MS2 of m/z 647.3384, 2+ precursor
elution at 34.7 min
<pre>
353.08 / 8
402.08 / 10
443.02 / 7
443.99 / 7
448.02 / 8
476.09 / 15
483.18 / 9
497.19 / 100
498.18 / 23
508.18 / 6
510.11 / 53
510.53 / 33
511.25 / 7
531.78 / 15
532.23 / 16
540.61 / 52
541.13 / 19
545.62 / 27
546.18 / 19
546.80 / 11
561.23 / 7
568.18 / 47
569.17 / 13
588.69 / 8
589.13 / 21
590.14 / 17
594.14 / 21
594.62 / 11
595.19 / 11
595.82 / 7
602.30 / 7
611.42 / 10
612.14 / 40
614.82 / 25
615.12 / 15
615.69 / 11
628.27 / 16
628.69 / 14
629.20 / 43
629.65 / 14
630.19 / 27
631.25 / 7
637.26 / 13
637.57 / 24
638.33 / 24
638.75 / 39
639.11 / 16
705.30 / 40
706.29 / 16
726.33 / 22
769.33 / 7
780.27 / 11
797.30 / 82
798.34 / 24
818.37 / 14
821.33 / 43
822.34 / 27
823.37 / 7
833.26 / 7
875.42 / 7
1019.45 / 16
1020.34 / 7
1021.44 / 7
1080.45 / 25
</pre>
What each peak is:
y4	497.19
y5 +A	568.18
y6 +H	705.30
y6 2+	353.08
y7 +I	818.37
y8 2+ +F	483.18
y9 +D	1080.45
y9 2+	540.61
b4	476.09
b5 +I	589.13
b6 +H	726.33
b7 +A	797.30
b7-NH3	780.27
a5	561.23
a7	769.33
y4 13C	498.18
y5 13C	569.17
y6 13C	706.29
b7 13C	798.34
ID: NVDFIHAPPQR
Confidence: 99%
Molecular formula: C58H88N18O16
Monoisotopic mass: 1292.6626 Da
Error: -0.2 ppm
Share of listed intensity explained: 41%
Neutral mass: 1292.662 Da
Residues the ladder does not order: N1-V2, P8-R11

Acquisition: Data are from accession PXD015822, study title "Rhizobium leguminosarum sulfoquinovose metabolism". Sampled organism(s): Rhizobium cf. leguminosarum. The sample: material: whole cell lysate; treatment: sulfoquinovose. Digestion of the proteins employed trypsin. Spectra from LTQ Orbitrap Elite, fragmentation method CID. MS2 resolution: low (0.5 m/z tolerance).